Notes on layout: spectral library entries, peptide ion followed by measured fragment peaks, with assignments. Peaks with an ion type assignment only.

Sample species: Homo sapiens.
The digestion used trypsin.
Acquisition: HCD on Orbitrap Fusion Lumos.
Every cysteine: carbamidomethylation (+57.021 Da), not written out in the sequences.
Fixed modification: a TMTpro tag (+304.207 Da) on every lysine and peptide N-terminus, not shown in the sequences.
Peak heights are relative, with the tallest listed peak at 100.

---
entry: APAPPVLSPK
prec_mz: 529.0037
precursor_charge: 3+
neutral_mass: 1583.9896
mz_values: [169.133,173.128,197.128,201.123,274.690,294.181,305.214,318.206,348.257,376.252,407.265,451.320,473.305,494.297,512.330,521.335,544.342,548.373,596.373,617.395,623.385,635.405,641.395,730.478,748.489,809.521,837.515,847.557,944.610]
intensity_values: [3,1,1,1,21,8,19,2,3,23,4,26,2,3,1,5,100,47,1,1,1,18,11,1,7,3,12,1,3]
ann: ["int PV-CO","int LS-CO","int PV","int LS","y2++","int PPV","tag ion","y3++","a1","b1","int PPVL","y1","b2","int PPVLS","y7-H2O++","y7++","b3","y2","y9-H2O++","y3-H2O","b4-H2O","y3","b4","y4-H2O","y4","a6","b6","y5","y6"]
Posterior probability: 99%